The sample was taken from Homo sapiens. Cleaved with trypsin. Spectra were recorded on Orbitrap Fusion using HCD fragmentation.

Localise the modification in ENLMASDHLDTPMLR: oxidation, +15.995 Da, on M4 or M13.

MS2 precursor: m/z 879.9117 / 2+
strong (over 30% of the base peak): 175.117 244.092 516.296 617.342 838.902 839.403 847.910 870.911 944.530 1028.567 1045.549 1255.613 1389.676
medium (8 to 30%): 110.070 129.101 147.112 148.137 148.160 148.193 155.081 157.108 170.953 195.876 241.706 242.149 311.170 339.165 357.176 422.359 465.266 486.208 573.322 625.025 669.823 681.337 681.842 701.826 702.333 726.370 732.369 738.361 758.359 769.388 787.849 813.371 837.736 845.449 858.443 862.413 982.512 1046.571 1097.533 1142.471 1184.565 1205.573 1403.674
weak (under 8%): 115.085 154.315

Site: M4. Peptide: ENLM(+15.99)ASDHLDTPMLR. Looking at y4 at 516.296, y5 at 617.342 and y11 at 1255.613, the match is with M4, not with M13.

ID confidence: almost certain
Interpreted peaks:
110.070  immonium H
157.108  y1-H2O
175.117  y1
244.092  b2
339.165  b3-H2O
357.176  b3
486.208  b4-H2O
516.296  y4
617.342  y5
669.823  y12-CH4SO++
701.826  y12++
702.333  y12++ isotope
726.370  y13-CH4SO++
732.369  y6
758.359  y13++
845.449  y7
847.910  parent-CH4SO++
870.911  parent-H2O++
982.512  y8
1097.533  y9
1142.471  b10
1184.565  y10
1255.613  y11